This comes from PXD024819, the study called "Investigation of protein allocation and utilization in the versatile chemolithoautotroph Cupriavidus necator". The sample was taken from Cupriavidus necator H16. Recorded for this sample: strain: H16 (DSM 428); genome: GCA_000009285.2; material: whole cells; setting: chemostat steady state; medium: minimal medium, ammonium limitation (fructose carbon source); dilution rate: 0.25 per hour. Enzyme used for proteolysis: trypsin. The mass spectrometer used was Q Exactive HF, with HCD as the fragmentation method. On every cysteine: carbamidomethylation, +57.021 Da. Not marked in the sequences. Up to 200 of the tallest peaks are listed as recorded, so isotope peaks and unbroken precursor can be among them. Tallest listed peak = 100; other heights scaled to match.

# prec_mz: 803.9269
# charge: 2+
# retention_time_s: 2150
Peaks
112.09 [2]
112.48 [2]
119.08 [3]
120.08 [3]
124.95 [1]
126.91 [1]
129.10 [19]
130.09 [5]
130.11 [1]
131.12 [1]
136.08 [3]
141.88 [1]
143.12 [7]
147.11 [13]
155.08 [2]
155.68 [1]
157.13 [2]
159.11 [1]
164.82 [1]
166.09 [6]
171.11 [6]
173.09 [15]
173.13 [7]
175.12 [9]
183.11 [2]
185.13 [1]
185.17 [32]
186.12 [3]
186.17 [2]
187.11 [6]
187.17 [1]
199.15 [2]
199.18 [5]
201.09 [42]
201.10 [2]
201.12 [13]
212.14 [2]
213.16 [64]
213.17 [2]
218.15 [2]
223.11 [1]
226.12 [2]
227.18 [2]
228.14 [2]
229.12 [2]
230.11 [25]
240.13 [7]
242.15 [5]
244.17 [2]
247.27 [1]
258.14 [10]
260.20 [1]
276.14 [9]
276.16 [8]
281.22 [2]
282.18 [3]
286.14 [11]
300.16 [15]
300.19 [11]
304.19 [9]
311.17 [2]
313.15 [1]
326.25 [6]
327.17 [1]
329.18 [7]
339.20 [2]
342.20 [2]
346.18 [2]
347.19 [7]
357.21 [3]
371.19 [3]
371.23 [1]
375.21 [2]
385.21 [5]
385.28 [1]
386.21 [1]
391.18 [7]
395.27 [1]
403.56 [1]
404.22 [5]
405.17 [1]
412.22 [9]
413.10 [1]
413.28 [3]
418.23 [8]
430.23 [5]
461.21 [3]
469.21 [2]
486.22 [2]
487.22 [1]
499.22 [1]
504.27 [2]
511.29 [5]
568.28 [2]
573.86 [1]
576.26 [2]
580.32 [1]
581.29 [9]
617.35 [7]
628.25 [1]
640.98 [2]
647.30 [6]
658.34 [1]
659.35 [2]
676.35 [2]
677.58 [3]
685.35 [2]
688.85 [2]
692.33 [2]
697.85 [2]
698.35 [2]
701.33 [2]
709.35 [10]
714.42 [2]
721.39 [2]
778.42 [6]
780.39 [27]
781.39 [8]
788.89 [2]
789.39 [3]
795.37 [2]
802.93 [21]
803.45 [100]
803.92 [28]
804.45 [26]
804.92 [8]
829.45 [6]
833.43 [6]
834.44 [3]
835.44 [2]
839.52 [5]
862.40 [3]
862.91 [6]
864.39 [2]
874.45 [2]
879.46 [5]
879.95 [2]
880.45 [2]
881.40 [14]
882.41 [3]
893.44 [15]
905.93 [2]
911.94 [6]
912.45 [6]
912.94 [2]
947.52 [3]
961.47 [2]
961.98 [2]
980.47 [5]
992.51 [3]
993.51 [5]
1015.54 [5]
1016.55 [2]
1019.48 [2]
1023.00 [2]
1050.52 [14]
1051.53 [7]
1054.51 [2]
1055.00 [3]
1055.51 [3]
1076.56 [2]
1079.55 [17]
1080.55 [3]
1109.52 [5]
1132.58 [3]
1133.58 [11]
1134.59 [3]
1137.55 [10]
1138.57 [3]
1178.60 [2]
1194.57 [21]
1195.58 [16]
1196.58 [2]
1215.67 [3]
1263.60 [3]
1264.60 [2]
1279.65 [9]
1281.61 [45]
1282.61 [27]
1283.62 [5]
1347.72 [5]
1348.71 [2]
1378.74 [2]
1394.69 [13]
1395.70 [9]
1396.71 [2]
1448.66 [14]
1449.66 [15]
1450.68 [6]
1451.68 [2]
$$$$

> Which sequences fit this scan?
VLISGSGNVAQYAAEK, very strong

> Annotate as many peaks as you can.
y1-H2O (129.10); y1-NH3 (130.09); y1-H2O iso1 (130.11); Imm-Y (136.08); y1 (147.11); a2 (185.17); a2 iso1 (186.17); b2 (213.16); y2-H2O (258.14); y2 (276.16); b3 (326.25); y3-H2O (329.18); y3 (347.19); internal LISG (371.23); a4 (385.28); b4-H2O (395.27); b4 (413.28); y4 (418.23); y5 (581.29); y14-H2O^2 (688.85); y6-NH3 (692.33); y14^2 (697.85); y14^2 iso1 (698.35); y6 (709.35); y7 (780.39); y7 iso1 (781.39); p^2 (803.92); y8 (879.46); y9 (993.51); y10 (1050.52); y10 iso1 (1051.53); y11 (1137.55); y12 (1194.57); y12 iso1 (1195.58); y12 iso2 (1196.58); y13-H2O (1263.60); y13-H2O iso1 (1264.60); y13 (1281.61); y13 iso1 (1282.61); y13 iso2 (1283.62); y14 (1394.69); y14 iso1 (1395.70); y14 iso2 (1396.71)